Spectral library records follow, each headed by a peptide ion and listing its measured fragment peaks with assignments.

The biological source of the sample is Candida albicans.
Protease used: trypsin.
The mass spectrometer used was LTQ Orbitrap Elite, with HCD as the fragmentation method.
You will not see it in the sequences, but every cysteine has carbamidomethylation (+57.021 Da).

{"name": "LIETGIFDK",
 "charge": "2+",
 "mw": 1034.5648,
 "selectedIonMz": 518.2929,
 "mz": [110.07,120.08,129.10,130.09,143.12,147.11,159.09,171.11,175.12,183.15,199.11,199.18,207.11,215.14,227.18,262.14,272.16,288.12,299.06,300.16,314.14,355.20,373.21,383.20,385.17,401.21,409.21,425.25,442.28,498.26,541.35,579.32,617.33,654.43,680.37,725.47,791.40,809.41,840.50,922.49],
 "height": [9,22,14,8,25,15,7,100,19,9,40,99,9,6,18,20,7,10,7,7,72,13,7,6,41,6,36,15,80,8,50,12,7,33,19,26,15,38,57,9],
 "annotation": ["","imm F","y1-H2O","y1-NH3","","y1","","","","","","a2","","","b2","y2","int. TGI","int. ETG","","","","","","","","int. IETG","y3","","","","","y5","","","y6","","y7-H2O","y7","","y8"]}
Confidence: confident, 99%

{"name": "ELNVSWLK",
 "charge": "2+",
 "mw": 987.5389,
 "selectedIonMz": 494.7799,
 "mz": [102.06,110.07,120.08,129.07,129.10,130.07,130.09,136.08,147.11,148.08,159.09,169.10,173.13,175.12,183.11,186.12,197.13,201.12,212.14,214.12,215.14,225.12,228.14,243.13,244.17,260.20,274.12,283.14,294.18,299.17,339.17,341.22,446.28,479.27,533.31,592.35,632.38,691.42,746.43,792.46],
 "height": [14,17,48,7,33,7,25,29,42,10,26,8,100,16,8,15,49,33,10,10,50,15,9,11,9,28,20,14,11,8,24,7,9,8,31,19,8,9,16,20],
 "annotation": ["a1","","","","y1-H2O","","y1-NH3","","y1","","imm W","","","","","","","","","","a2","b2-H2O","","b2","","y2","","","","","b3-H2O","","y3","","y4","","y5","","y6",""]}
Confidence: confident, 99%

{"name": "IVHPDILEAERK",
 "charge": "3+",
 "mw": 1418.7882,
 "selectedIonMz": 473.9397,
 "mz": [102.06,110.07,116.07,120.08,129.10,136.08,147.11,155.12,173.13,175.12,176.11,183.11,185.17,200.14,201.12,213.09,221.13,231.11,249.16,255.15,304.16,350.22,435.20,466.24,472.29,503.30,509.26,537.77,548.29,562.30,595.28,629.31,632.34,674.35,675.38,677.33,700.35,745.42,801.39,805.43],
 "height": [24,72,18,100,57,55,22,20,28,61,24,25,22,73,20,28,23,19,21,15,16,32,36,21,56,34,15,37,32,22,15,23,41,25,26,35,43,17,16,14],
 "annotation": ["imm E","imm H","","","y1-H2O","","y1","","","","","","a2","","","","","","","","","b3","","","","y4","","","","b5","","","y5","","b6","","","y6","",""]}
Confidence: confident, 99%